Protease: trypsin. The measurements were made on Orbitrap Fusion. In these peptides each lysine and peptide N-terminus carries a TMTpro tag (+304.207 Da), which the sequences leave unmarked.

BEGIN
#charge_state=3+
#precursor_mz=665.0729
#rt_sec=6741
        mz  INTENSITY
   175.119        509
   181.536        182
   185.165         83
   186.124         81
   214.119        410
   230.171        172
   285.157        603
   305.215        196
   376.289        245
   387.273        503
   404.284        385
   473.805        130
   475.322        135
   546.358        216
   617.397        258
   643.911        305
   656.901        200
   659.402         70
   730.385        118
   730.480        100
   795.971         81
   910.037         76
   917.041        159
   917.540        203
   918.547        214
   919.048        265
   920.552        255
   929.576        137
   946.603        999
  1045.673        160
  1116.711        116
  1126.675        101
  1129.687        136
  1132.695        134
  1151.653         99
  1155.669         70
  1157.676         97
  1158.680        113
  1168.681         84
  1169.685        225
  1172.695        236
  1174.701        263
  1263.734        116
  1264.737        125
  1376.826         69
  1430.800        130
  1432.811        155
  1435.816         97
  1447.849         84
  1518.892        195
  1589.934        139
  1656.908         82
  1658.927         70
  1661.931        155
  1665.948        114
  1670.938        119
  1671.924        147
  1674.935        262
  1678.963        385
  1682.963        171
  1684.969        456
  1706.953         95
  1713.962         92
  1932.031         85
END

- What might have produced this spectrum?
  VAAAITKNNDLVR, 0.99

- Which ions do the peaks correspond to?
  175.119 y1+
214.119 internal AAA
305.215 cleaved tag
376.289 a1+
387.273 y3+
404.284 b1+
475.322 b2+
546.358 b3+
617.397 b4+
659.402 parent-NH3+++
730.385 y6+
730.480 b5+
1263.734 y8+
1264.737 y8+ 13C
1376.826 y9+
1447.849 y10+
1518.892 y11+
1589.934 y12+

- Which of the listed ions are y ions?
  y1, y3, y6, y8, y9, y10, y11 and y12.

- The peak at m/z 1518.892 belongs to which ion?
  You are looking at y11+ at m/z 1518.892, which corresponds to the last 11 residues (AAITKNNDLVR), charge 1+.

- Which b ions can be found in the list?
  b1, b2, b3, b4 and b5.

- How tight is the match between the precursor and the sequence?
  Computed m/z 665.0732, giving -0.4 ppm error.